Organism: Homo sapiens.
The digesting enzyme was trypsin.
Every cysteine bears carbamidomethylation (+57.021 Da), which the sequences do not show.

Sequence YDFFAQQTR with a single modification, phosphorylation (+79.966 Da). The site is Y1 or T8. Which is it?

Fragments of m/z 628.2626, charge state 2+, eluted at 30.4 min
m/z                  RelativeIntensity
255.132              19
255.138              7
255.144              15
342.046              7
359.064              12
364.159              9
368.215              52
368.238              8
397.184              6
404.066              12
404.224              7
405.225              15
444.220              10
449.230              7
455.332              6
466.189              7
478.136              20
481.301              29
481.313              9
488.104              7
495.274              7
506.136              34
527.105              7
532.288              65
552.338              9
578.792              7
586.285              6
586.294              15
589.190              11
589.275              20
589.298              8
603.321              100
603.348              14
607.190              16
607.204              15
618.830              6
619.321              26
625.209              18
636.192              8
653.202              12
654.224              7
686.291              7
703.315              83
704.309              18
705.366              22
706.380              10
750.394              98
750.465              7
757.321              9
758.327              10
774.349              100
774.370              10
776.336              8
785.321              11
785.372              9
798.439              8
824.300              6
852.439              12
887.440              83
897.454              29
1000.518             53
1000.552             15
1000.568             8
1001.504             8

Localization to Y1 is in line with y4 at 532.288, y5 at 603.321 and y6 at 750.394; localization to T8 is not. The modification lies on Y1, hence Y[Phospho]DFFAQQTR.

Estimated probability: 0.99
Ions assigned:
| m/z | ion |
|---|---|
| 359.064 | b2 |
| 404.224 | y3 |
| 449.230 | y7²⁺ |
| 478.136 | a3 |
| 506.136 | b3 |
| 532.288 | y4 |
| 586.294 | y5-NH3 |
| 603.321 | y5 |
| 625.209 | a4 |
| 653.202 | b4 |
| 750.394 | y6 |
| 897.454 | y7 |